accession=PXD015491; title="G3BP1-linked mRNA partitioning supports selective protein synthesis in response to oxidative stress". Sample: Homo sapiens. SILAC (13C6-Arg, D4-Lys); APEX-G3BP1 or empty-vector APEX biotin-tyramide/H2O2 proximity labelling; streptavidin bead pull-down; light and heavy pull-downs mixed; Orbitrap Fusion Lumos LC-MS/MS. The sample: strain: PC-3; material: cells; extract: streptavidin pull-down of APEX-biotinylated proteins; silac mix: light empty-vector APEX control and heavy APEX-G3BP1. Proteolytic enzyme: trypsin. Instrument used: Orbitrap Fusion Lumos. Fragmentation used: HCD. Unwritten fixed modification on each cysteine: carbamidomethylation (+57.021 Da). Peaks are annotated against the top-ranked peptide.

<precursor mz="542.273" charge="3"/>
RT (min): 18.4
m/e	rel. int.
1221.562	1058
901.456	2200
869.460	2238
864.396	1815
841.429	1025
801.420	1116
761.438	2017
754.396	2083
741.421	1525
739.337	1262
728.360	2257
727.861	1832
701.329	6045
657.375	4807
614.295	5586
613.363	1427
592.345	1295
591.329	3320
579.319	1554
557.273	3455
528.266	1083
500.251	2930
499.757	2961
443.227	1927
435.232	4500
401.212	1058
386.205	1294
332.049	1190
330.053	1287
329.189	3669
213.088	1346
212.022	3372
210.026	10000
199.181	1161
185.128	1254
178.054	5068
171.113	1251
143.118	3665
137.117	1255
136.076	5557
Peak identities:
136.076: imm. Y
143.118: a(2)+
171.113: b(2)+
185.128: y(1)+
329.189: y(3)+
386.205: y(4)+
443.227: y(5)+
500.251: y(6)+
557.273: y(7)+
591.329: int. PK[Label:13C(6)15N(2)]EDI
614.295: y(8)+
701.329: y(9)+
727.861: y(15)++
728.360: y(15)++ iso1
754.396: int. PK[Label:13C(6)15N(2)]EDIY
761.438: b(7)+
864.396: y(10)+
1221.562: y(13)+
Match: AVPK[Label:13C(6)15N(2)]EDIYSGGGGGGSR[Label:13C(6)15N(4)] 0.99
PTMs: a heavy SILAC label on K4 and a heavy SILAC label on R17
Matched intensity: 49%
Cleavages seen: 11 of 16
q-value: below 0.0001
Protein's organism: Homo sapiens
Observed mass: 1623.797 Da
Residues the ladder does not order: A1-V2, P3-K4, E5-I7, G15-S16